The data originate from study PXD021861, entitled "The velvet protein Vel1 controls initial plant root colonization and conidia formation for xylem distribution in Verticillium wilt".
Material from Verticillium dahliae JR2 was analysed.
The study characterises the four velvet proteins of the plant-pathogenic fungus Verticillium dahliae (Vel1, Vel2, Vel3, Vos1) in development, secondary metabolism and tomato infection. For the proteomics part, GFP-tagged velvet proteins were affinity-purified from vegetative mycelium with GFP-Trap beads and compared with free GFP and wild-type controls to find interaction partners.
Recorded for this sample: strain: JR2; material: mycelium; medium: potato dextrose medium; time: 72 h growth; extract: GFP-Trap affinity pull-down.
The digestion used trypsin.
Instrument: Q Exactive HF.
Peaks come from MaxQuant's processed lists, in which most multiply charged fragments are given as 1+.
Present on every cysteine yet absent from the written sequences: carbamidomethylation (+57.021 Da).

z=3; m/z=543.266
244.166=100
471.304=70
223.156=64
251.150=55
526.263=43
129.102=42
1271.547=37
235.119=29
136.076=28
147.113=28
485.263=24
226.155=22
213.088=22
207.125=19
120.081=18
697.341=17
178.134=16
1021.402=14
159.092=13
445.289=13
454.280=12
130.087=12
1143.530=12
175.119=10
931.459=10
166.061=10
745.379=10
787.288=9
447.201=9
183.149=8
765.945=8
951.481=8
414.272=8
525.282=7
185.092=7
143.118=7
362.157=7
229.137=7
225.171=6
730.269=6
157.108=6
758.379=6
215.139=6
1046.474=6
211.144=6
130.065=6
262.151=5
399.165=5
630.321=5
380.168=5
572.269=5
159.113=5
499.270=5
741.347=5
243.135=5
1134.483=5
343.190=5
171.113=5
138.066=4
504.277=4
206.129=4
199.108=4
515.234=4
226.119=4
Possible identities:
- HIPHPDWSEDGIPK (0.99)
Modifications: none
Theoretical neutral mass: 1626.7791 Da
Source protein: Methionine aminopeptidase (BJF96_g1149, A0A2J8E7B5)
Residues: 91-104
Precursor neutral mass: 1626.776 Da
Order taken from the database: H1-I2, P3-H4, S8-D10
Labelled peaks: y1-H2O 129.102 | y1-NH3 130.087 | int. GI-CO 143.118 | y1 147.113 | imm. W 159.092 | int. GI 171.113 | int. IP-CO 183.149 | int. PD-CO 185.092 | int. PH-CO 207.125 | int. IP 211.144 | int. PD 213.088 | a2 223.156 | y2-H2O 226.155 | int. PH 235.119 | b4 2+ 243.135 | y2 244.166 | b2 251.150 | int. PDW 399.165 | y4 414.272 | int. PHPD 447.201 | b4 485.263 | y9-NH3 2+ 515.234 | y10 2+ 572.269 | b6 697.341 | int. PDWSED 730.269 | b13 2+ 741.347 | y7 745.379 | y8 931.459 | y9 1046.474 | y10 1143.530 | b11 1271.547